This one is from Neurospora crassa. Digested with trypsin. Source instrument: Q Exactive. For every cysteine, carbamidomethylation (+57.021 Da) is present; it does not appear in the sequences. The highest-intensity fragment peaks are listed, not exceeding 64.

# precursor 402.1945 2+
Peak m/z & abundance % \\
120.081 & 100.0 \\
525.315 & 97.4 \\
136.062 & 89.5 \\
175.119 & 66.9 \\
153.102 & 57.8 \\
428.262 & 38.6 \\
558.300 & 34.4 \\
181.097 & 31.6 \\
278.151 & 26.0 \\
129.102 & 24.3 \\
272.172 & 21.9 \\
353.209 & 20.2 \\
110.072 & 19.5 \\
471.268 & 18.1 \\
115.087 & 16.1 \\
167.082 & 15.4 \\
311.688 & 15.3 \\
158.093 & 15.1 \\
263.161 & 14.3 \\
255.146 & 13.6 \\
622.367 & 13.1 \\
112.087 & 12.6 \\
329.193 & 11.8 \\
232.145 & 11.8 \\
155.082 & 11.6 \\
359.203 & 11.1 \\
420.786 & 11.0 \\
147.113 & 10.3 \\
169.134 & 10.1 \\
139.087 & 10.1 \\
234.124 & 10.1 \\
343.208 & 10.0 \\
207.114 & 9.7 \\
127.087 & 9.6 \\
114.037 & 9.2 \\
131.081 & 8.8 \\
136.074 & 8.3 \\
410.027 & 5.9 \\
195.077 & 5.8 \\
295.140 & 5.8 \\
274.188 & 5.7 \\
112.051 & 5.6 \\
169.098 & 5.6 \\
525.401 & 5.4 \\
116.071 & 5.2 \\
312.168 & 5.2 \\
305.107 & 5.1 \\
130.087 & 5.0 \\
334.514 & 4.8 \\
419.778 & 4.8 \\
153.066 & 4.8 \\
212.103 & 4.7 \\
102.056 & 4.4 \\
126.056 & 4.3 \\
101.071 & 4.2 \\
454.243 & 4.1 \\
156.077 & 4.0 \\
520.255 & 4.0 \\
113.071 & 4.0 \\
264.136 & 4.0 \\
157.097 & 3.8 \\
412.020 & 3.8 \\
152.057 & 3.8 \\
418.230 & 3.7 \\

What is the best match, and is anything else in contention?
1. T[Phospho]PPVGPR: 0.99

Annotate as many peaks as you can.
525.32 [y5] | 175.12 [y1] | 428.26 [y4] | 181.10 [b2-H3PO4] | 278.15 [b3-H3PO4] | 272.17 [y2] | 353.21 [precursor-H3PO4^2+] | 311.69 [y6^2+] | 158.09 [y1-NH3] | 263.16 [y5^2+] | 255.15 [y2-NH3] | 622.37 [y6] | 112.09 [R-NH3 immonium] | 329.19 [y3] | 312.17 [y3-NH3]

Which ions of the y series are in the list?
y1, y2, y3, y4, y5 and y6.

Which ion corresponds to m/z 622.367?
What appears at m/z 622.367 is y6, namely the last 6 residues (PPVGPR), charge 1+.